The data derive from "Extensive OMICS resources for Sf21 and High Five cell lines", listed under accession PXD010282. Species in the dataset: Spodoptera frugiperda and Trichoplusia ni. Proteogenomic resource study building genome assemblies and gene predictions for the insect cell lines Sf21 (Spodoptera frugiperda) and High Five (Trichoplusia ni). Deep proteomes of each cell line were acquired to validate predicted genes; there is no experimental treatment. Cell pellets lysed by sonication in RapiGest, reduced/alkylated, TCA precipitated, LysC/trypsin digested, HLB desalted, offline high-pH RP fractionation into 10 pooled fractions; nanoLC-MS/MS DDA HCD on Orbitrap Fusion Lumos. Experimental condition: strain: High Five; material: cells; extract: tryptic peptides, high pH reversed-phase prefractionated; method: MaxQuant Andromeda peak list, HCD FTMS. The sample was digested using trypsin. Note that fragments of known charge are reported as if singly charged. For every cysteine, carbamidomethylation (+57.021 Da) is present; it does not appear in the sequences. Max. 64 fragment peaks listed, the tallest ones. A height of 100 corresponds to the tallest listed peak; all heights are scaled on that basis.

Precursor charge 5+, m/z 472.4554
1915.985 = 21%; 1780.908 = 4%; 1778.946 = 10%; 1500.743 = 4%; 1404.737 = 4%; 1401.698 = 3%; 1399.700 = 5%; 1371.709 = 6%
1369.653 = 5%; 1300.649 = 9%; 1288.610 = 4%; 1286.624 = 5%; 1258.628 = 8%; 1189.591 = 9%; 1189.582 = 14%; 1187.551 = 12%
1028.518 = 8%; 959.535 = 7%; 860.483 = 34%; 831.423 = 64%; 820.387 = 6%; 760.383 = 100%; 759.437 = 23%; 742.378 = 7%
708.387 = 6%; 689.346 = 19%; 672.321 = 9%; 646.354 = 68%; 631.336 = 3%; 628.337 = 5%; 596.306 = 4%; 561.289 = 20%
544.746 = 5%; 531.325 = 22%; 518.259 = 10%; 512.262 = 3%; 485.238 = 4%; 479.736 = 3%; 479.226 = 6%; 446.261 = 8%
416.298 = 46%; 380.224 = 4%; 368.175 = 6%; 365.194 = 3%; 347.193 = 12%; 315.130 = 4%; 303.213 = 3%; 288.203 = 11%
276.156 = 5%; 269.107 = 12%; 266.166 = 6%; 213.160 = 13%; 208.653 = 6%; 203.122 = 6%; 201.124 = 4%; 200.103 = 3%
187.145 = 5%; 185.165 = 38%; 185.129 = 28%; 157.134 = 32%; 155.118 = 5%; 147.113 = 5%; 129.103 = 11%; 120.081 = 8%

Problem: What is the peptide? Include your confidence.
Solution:
- VLVMHGGLFSKDDVTLDDIRK (confidence 0.99)

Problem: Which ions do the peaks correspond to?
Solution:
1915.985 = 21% y17; 1780.908 = 4% ?; 1778.946 = 10% y16; 1500.743 = 4% ?; 1404.737 = 4% y12; 1401.698 = 3% ?; 1399.700 = 5% b13; 1371.709 = 6% a13
1369.653 = 5% ?; 1300.649 = 9% ?; 1288.610 = 4% ?; 1286.624 = 5% ?; 1258.628 = 8% ?; 1189.591 = 9% y10; 1189.582 = 14% ?; 1187.551 = 12% ?
1028.518 = 8% b19(2+); 959.535 = 7% ?; 860.483 = 34% y7; 831.423 = 64% ?; 820.387 = 6% ?; 760.383 = 100% ?; 759.437 = 23% y6; 742.378 = 7% ?
708.387 = 6% ?; 689.346 = 19% ?; 672.321 = 9% ?; 646.354 = 68% y5; 631.336 = 3% ?; 628.337 = 5% y5-H2O; 596.306 = 4% ?; 561.289 = 20% ?
544.746 = 5% ?; 531.325 = 22% y4; 518.259 = 10% ?; 512.262 = 3% ?; 485.238 = 4% ?; 479.736 = 3% ?; 479.226 = 6% ?; 446.261 = 8% ?
416.298 = 46% y3; 380.224 = 4% y6(2+); 368.175 = 6% internal VMH; 365.194 = 3% internal HGGL; 347.193 = 12% ?; 315.130 = 4% ?; 303.213 = 3% y2; 288.203 = 11% ?
276.156 = 5% ?; 269.107 = 12% internal MH; 266.166 = 6% y4(2+); 213.160 = 13% b2; 208.653 = 6% y3(2+); 203.122 = 6% ?; 201.124 = 4% internal VT; 200.103 = 3% ?
187.145 = 5% ?; 185.165 = 38% a2; 185.129 = 28% ?; 157.134 = 32% ?; 155.118 = 5% ?; 147.113 = 5% y1; 129.103 = 11% y1-H2O; 120.081 = 8% Imm-F

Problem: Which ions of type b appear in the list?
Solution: b2, b13 and b19.

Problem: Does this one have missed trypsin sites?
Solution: No cut occurred after K11 and R20, so the count is 2.